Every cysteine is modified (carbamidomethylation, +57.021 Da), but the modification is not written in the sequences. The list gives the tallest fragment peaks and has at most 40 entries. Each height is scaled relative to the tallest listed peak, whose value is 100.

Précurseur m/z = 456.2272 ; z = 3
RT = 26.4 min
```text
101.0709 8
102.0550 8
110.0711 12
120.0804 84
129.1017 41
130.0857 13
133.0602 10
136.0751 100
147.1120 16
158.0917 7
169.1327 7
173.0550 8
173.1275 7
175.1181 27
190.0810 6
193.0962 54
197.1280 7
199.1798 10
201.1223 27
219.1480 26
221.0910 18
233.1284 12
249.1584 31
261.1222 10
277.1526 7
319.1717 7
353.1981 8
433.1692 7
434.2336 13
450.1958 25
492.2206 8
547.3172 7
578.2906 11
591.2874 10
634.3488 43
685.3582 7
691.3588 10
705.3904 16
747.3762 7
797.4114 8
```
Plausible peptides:
  FVDGQDPKDFAK (uncertain)
Observed mass: 1365.660 Da
Peak labels:
mz,ion
101.07,immonium Q
120.08,immonium F
129.10,y1-H2O+
130.09,y1-NH3+
147.11,y1+
201.12,y2-NH3+
219.15,a2+
353.20,y6++
705.39,y6+
Probable second peptide in the scan: LYSIASTR, charge 2, m/z 455.75; its peaks: y1+ 175.12, b2+ 277.15, y4+ 434.23, y5+ 547.32, y6+ 634.35, y7+ 797.41

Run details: Sample: Phaeodactylum tricornutum. Sample details: material: cells. Enzyme: trypsin. Mass spectrometer used: Q Exactive Plus.